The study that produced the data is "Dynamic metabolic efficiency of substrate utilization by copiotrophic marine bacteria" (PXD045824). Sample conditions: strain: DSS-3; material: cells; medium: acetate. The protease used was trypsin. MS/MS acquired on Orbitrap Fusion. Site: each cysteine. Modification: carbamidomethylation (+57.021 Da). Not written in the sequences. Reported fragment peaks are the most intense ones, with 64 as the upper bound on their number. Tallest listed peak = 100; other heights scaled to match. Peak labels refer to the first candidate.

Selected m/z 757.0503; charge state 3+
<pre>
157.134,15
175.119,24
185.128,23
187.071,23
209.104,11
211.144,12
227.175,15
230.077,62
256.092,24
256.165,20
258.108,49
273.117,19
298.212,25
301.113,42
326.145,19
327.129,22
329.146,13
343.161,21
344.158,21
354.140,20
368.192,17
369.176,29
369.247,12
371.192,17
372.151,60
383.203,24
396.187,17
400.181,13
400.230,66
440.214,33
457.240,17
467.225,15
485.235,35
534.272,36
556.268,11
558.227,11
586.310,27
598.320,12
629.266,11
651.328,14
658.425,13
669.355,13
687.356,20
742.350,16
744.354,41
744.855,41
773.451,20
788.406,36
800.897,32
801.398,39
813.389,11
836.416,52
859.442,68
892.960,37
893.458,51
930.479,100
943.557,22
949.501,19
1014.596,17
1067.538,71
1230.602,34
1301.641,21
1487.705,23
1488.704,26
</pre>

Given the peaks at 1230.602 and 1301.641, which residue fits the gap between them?
A residue mass of 71.037, that of alanine (A), matches the observed gap of 71.039.

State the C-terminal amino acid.
Arginine [R].

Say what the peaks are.
internal AL-CO 157.134 | y1 175.119 | internal AL 185.128 | internal HA 209.104 | internal LL 227.175 | b3 230.077 | internal AAL 256.165 | a4 273.117 | internal ALL 298.212 | b4 301.113 | a5 344.158 | b5-H2O 354.140 | internal AALL 369.247 | internal DAAL 371.192 | b5 372.151 | y3-NH3 383.203 | y3 400.230 | a6 457.240 | b6-H2O 467.225 | b6 485.235 | y9++ 534.272 | y4 586.310 | b7 598.320 | y11++ 651.328 | b8 669.355 | y5 687.356 | y13++ 744.354 | y13++ M+1 744.855 | y6 788.406 | y14++ 800.897 | y14++ M+1 801.398 | y15++ 836.416 | y7 859.442 | y16++ 892.960 | y16++ M+1 893.458 | y8 930.479 | y17++ 949.501 | y9 1067.538 | y10 1230.602 | y11 1301.641 | y13 1487.705 | y13 M+1 1488.704

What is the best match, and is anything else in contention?
GGDAALLALGEAYHAATTWPQR
Confidence: confident, 99%
Apparently also in the isolation window: ADAAAAPISDNEMAGLDALLSVR (3+), giving b2 187.071 | b3 258.108 | b4 329.146 | b5 400.181 | y6 658.425 | y7 773.451 | y9 943.557 | y10 1014.596